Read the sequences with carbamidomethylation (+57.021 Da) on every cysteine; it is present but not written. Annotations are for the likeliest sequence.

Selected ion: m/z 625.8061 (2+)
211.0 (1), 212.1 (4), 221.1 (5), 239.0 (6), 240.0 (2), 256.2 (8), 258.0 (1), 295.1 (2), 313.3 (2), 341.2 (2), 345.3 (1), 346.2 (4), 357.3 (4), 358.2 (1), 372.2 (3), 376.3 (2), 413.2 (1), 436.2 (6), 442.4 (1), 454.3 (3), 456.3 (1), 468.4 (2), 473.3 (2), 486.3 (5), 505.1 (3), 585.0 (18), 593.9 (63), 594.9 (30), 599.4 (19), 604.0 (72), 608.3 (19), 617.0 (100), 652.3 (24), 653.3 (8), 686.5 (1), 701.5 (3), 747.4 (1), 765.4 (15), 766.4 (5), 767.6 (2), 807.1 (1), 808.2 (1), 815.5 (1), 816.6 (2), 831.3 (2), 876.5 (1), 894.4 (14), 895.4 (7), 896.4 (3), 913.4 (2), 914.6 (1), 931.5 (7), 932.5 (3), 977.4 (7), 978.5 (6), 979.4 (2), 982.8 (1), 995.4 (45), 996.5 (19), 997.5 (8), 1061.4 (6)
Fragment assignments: {"239.0": "b2-NH3", "256.2": "b2", "357.3": "b3", "436.2": "y3", "468.4": "b4-H2O", "486.3": "b4", "599.4": "b5", "617.0": "p-H2O^2", "652.3": "y5", "653.3": "y5 iso1", "765.4": "y6", "766.4": "y6 iso1", "894.4": "y7", "895.4": "y7 iso1", "977.4": "y8-H2O", "995.4": "y8", "996.5": "y8 iso1"}
Putative peptide: [+26.0157]-TKTEISEM[+15.9949]NR - moderate, 80%; else something unlisted - very weak, 20%
Observed mass: 1249.598 Da

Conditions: Source organism: Homo sapiens. The enzyme used for digestion was trypsin. Fragment masses are of low resolution, good to about 0.5 m/z.